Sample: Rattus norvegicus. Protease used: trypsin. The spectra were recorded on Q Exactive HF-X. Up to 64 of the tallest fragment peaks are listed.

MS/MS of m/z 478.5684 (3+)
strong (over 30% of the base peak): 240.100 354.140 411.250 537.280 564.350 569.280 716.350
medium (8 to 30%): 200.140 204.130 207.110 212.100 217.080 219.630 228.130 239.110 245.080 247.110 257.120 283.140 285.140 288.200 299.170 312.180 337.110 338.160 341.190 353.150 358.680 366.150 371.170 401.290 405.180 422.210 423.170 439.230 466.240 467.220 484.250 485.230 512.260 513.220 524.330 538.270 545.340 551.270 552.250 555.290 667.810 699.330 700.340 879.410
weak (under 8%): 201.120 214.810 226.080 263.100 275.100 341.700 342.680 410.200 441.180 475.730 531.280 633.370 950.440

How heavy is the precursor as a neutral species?
The value is 1432.683 Da, the product of (m/z − 1.00728) and 3.

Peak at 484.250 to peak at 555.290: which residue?
Subtraction gives 71.040, which matches the residue mass of alanine (A) (71.037).

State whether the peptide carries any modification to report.
No, none.

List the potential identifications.
QQNIAYFGGNHGK
Estimated confidence: 0.99

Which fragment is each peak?
569.280 y6, 716.350 y7, 354.140 b3-NH3, 537.280 b5-H2O, 240.100 b2-NH3, 466.240 b4-H2O, 358.680 y7++, 341.190 y3, 879.410 y8, 353.150 b3-H2O, 467.220 b4-NH3, 371.170 b3, 484.250 b4, 700.340 b6-H2O, 555.290 b5, 699.330 y7-NH3, 512.260 y5, 552.250 y6-NH3, 538.270 b5-NH3, 299.170 internal-NIA, 257.120 b2, 366.150 internal-GGNH, 239.110 b2-H2O, 285.140 y6++, 475.730 y9++, 950.440 y9

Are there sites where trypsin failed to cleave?
No missed sites.

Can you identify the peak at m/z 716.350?
Peak at m/z 716.350, assigned y7: the last 7 residues (FGGNHGK), charge 1+.

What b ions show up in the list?
b2, b3, b4 and b5.